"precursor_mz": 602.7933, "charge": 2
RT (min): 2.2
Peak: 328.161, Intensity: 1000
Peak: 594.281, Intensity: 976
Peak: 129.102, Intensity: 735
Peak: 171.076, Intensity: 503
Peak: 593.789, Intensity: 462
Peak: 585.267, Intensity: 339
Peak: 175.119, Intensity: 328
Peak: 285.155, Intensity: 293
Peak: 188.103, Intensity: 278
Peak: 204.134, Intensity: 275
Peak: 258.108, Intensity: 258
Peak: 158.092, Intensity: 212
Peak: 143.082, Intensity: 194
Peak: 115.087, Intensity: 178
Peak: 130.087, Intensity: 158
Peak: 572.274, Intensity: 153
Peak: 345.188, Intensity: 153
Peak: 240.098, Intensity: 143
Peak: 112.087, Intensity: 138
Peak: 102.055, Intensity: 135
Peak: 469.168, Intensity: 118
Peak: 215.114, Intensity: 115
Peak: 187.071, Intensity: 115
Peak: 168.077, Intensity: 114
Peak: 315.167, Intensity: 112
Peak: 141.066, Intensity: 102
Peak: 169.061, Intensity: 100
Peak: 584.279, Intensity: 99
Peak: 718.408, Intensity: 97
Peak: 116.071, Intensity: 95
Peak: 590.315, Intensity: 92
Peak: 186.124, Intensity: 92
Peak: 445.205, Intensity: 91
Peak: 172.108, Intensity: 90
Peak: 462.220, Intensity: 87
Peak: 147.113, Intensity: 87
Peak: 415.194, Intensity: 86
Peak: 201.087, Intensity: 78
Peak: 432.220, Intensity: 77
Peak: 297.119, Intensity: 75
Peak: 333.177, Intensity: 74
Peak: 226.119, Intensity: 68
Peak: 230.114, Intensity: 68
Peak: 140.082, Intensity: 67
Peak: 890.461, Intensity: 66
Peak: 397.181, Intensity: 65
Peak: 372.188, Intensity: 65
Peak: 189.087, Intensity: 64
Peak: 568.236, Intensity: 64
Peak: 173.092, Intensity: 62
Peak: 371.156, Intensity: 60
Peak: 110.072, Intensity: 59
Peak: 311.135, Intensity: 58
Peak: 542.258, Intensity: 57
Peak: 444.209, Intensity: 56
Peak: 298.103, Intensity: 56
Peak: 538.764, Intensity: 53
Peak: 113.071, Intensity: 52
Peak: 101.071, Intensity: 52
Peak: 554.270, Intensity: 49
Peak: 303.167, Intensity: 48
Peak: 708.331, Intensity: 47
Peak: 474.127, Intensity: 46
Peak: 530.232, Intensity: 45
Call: QGEGDKKEEGK
Confidence: 99%
Monoisotopic mass: 1203.5731 Da
Mass error: -0.9 ppm
Matched intensity: 42%
Observed mass: 1203.572 Da
What each peak is:
a1	101.071
Imm-E	102.055
y1-H2O	129.102
y1-NH3	130.087
y1	147.113
a2	158.092
b2-H2O	168.077
b2-NH3	169.061
y2-H2O	186.124
y2	204.134
b3-H2O	297.119
b3-NH3	298.103
y3-H2O	315.167
y3	333.177
b7 2+	372.188
y4-H2O	444.209
y4	462.220
b5-H2O	469.168
y10 2+	538.764
y5	590.315
precursor-H2O 2+	593.789
precursor-NH3 2+	594.281
y6	718.408
y8	890.461

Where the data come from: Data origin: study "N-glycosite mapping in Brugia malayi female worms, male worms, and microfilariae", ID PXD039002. Organism(s): Brugia malayi. Sample conditions: material: whole worms; time: adult male; treatment: PNGase F deglycosylation in 18O water; extract: total tryptic peptides (no enrichment). Digestion protease: trypsin. Instrument | Q Exactive.